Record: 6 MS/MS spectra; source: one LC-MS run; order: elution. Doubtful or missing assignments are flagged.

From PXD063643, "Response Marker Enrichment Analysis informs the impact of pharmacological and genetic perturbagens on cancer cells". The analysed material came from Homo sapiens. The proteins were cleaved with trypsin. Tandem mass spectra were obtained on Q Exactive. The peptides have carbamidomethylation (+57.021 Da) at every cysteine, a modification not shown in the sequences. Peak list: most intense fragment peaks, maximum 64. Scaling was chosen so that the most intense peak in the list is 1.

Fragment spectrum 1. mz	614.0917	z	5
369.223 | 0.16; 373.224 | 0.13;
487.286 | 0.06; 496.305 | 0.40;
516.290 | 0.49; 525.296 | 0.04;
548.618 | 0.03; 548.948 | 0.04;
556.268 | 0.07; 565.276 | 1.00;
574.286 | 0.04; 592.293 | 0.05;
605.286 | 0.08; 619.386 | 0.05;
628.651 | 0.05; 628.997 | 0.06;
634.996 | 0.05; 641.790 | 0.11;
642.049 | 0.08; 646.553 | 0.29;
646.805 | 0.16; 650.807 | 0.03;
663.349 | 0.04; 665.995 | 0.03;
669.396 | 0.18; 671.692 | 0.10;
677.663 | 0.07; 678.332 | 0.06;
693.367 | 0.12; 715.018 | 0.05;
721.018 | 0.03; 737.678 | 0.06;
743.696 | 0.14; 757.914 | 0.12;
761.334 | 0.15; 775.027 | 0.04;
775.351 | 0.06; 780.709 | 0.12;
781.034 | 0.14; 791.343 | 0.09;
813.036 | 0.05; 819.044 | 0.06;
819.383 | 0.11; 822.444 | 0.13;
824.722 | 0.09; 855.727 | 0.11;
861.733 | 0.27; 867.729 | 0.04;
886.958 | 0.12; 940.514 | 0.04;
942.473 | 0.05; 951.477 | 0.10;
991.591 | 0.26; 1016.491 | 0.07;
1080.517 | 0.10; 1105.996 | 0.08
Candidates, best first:
1) AALIQDQS(ph)EEEEEEEKHPPKPAKPEK (prob. 90%)
Peaks accounted for:
m/z 669.396: y6
m/z 991.591: y9
m/z 496.305: y9(2+)
m/z 757.914: y13(2+)
m/z 822.444: y14(2+)
m/z 886.958: y15(2+)
m/z 951.477: y16(2+)
m/z 677.663: y17(3+)
m/z 1080.517: y18(2+)
m/z 819.044: y20(3+)
m/z 487.286: y9-18(2+)
m/z 942.473: y16-18(2+)
m/z 619.386: PPKPAK internal
m/z 819.383: y20(3+)+i

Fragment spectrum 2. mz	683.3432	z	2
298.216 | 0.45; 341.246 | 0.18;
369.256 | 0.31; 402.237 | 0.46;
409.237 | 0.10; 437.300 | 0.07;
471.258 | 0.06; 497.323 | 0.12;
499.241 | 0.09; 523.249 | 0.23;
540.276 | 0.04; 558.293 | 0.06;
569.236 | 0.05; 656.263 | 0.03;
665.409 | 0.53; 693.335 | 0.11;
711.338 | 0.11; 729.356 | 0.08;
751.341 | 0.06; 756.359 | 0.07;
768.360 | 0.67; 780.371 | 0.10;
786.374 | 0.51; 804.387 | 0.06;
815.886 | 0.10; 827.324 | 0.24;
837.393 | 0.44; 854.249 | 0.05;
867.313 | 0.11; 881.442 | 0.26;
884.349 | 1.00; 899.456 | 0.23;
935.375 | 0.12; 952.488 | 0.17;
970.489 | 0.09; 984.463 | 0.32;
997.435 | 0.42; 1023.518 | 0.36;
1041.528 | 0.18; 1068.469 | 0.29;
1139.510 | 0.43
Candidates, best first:
1) LLAALGGNSS(ph)PSAK (prob. 95%)
Peaks accounted for:
m/z 402.237: y4
m/z 569.236: y5
m/z 656.263: y6
m/z 827.324: y8
m/z 884.349: y9
m/z 997.435: y10
m/z 1068.469: y11
m/z 1139.510: y12
m/z 298.216: b3
m/z 369.256: b4
m/z 471.258: y5-98
m/z 558.293: y6-98
m/z 729.356: y8-98
m/z 786.374: y9-98
m/z 867.313: y9-17
m/z 899.456: y10-98
m/z 970.489: y11-98
m/z 1041.528: y12-98

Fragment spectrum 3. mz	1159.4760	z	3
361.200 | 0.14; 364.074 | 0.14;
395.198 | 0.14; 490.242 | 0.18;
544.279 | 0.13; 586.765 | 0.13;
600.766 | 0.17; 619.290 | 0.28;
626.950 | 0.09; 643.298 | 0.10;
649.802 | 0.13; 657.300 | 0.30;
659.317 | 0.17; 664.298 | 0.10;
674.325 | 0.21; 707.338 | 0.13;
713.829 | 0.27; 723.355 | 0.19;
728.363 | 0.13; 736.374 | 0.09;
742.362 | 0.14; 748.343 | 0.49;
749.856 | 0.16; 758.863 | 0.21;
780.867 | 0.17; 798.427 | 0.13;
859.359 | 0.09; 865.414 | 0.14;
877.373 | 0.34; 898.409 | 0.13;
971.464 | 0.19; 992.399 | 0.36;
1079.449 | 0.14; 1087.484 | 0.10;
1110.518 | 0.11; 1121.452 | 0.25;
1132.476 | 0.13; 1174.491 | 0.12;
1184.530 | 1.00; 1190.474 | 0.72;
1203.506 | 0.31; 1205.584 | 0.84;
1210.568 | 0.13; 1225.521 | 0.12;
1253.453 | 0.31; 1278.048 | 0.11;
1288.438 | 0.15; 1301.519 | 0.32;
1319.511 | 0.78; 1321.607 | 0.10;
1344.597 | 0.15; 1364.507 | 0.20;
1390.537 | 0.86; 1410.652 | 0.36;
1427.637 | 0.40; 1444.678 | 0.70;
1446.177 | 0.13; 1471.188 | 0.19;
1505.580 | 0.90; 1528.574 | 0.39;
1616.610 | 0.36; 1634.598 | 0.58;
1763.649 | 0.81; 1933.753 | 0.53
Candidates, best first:
1) GPPTQELDRDSEEEEEEDDEDGEDEEEVPK via the M+1 peak (prob. 60%)
2) other (prob. 40%)
Peaks accounted for:
m/z 1390.537: y12
m/z 1505.580: y13
m/z 1634.598: y14
m/z 1763.649: y15
m/z 1319.511: y22(2+)
m/z 723.355: b7
m/z 1616.610: b28(2+)
m/z 1364.507: b24-18(2+)

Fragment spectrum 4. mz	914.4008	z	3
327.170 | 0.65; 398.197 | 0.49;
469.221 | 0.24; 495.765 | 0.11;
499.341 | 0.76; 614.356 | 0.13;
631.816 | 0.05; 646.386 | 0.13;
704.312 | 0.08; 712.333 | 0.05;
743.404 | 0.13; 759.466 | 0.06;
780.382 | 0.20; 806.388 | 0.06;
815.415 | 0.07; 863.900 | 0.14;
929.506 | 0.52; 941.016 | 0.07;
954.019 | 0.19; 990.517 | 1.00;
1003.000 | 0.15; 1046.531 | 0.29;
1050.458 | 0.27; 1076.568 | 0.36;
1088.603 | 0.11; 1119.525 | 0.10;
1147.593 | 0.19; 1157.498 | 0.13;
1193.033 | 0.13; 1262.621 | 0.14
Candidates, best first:
1) M(ox)AAAAAAAGDSDSWDADAFSVEDPVRK via the M+1 peak (prob. 80%)
2) MAAAAAAAGDSDSW(ox)DADAFSVEDPVRK via the M+1 peak (prob. 5%)
Localization is not certain.
Peaks accounted for, taking the likeliest candidate:
m/z 499.341: y4
m/z 614.356: y5
m/z 743.404: y6
m/z 929.506: y8
m/z 1076.568: y9
m/z 1147.593: y10
m/z 1262.621: y11
m/z 631.816: y11(2+)

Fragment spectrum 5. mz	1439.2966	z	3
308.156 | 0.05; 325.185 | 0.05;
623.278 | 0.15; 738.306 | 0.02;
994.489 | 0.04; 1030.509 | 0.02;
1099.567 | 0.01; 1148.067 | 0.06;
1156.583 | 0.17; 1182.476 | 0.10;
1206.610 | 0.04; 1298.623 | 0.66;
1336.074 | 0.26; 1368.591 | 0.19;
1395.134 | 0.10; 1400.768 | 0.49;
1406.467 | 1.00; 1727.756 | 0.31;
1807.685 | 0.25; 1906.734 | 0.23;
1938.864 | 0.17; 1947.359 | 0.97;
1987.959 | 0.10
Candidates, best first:
1) NPLPNIDHELQELLIDRGEDVPS(ph)EEEEEEEN(deam)GFEDR (prob. 60%)
2) other (prob. 40%)
Peaks accounted for:
m/z 623.278: y5
m/z 738.306: y6
m/z 325.185: b3
m/z 1030.509: b9
m/z 1156.583: b20(2+)
m/z 1807.685: y15-98
m/z 1906.734: y16-98
m/z 1182.476: y20-98(2+)
m/z 1727.756: y29-98(2+)
m/z 1947.359: y33-98(2+)
m/z 308.156: b3-17
m/z 1148.067: b20-17(2+)

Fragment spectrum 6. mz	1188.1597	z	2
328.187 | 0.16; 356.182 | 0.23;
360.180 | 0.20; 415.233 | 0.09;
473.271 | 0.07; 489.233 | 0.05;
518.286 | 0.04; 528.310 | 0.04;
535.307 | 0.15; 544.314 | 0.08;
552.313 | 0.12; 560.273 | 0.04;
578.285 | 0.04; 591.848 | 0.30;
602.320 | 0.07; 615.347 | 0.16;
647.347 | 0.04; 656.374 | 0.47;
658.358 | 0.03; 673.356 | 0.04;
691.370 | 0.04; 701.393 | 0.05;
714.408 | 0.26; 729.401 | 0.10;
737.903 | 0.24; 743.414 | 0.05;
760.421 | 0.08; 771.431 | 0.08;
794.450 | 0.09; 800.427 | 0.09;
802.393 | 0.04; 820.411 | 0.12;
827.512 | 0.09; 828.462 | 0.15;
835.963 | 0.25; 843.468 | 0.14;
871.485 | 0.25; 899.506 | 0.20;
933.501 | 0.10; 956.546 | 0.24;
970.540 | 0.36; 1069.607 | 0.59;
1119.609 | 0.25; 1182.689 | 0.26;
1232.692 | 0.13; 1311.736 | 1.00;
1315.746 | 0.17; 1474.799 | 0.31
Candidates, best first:
1) VGAGAPVYLAAVLEYLTAEILEL (prob. 90%)
Peaks accounted for:
m/z 552.313: b7
m/z 828.462: b9
m/z 899.506: b10
m/z 970.540: b11
m/z 1069.607: b12
m/z 1182.689: b13
m/z 1311.736: b14
m/z 1474.799: b15
m/z 544.314: PVYLA internal